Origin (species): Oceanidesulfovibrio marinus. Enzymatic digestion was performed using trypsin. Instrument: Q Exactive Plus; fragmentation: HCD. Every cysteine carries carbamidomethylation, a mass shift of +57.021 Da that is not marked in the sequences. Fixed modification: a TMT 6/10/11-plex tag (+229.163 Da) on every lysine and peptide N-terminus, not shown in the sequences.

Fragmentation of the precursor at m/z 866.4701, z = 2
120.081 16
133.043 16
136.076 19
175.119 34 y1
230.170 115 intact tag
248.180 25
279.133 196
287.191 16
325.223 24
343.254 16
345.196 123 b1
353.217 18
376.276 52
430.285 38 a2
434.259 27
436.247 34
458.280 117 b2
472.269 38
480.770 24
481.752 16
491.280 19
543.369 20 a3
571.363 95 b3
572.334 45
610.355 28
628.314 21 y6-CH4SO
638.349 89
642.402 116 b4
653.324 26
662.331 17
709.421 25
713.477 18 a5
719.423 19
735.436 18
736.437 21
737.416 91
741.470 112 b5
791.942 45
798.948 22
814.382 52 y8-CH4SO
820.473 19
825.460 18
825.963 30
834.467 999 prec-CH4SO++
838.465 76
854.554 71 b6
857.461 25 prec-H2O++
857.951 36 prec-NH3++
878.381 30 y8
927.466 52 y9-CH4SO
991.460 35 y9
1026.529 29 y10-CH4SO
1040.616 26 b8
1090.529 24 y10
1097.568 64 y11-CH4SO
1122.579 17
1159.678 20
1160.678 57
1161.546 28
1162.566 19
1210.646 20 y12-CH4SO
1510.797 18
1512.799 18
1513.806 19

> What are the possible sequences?
DLIAVLGENM(+15.99)QAGR (confidence 0.99)

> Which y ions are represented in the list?
y1, y8, y9 and y10.

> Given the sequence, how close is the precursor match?
Referenced to the computed m/z of 866.4667, the error is +3.9 ppm.

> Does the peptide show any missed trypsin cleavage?
The peptide contains none.